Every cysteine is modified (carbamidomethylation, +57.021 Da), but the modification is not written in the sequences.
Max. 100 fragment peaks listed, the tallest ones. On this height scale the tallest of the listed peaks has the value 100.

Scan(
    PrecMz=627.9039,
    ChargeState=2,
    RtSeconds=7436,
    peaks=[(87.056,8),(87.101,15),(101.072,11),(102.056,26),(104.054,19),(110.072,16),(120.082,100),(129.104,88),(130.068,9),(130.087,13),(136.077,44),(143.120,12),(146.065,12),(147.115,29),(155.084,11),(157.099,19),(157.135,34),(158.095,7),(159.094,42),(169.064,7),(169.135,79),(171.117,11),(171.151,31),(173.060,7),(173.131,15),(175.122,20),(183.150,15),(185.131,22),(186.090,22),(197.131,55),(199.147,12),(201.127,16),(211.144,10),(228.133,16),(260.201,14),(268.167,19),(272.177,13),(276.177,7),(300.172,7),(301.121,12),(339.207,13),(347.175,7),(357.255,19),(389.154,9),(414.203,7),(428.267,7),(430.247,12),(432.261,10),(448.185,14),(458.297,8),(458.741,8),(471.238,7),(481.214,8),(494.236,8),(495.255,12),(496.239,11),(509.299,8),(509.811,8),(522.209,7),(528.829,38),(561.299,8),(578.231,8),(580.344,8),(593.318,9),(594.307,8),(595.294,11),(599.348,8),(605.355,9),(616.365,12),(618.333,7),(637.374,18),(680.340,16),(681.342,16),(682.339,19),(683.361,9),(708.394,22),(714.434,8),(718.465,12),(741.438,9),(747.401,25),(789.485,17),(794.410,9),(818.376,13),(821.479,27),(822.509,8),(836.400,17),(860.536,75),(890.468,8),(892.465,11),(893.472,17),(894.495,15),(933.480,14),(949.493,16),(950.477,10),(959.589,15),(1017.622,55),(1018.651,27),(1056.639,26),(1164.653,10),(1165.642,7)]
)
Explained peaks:
147.12 → y_1 +K
260.20 → y_2 +L
357.26 → y_3 +P
458.30 → y_4 +T
605.36 → y_5 +F
718.47 → y_6 +L
789.49 → y_7 +A
860.54 → y_8 +A
959.59 → y_9 +V
1056.64 → y_10 +P
528.83 → y_10^2
199.15 → b_2 +VV
129.10 → y_1-18
130.09 → y_1-17
171.15 → a_2
268.17 → PVA internal
339.21 → PVAA internal
120.08 → immonium F
Best hit: VVPVAALFTPLK
How sure: 99%
Modified residues: none; Elemental formula: C62H103N13O14; Calculated monoisotopic mass: 1253.7747 Da; Error: +14.7 ppm; Bond coverage: 10 of 11; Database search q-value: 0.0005; Protein: Protein transport protein Sec23A (SEC23A, Q15436); Precursor neutral mass: 1253.793 Da; Termini: one end was not made by the enzyme; Residues whose order the peaks leave open: none

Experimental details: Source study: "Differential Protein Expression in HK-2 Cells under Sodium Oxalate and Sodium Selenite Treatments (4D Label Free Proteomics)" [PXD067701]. The sample was obtained from Homo sapiens. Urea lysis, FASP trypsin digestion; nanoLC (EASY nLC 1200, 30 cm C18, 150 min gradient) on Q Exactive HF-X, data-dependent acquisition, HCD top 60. Sample conditions: strain: HK-2; material: cells. Digestion: trypsin. Note that fragmentation was by HCD.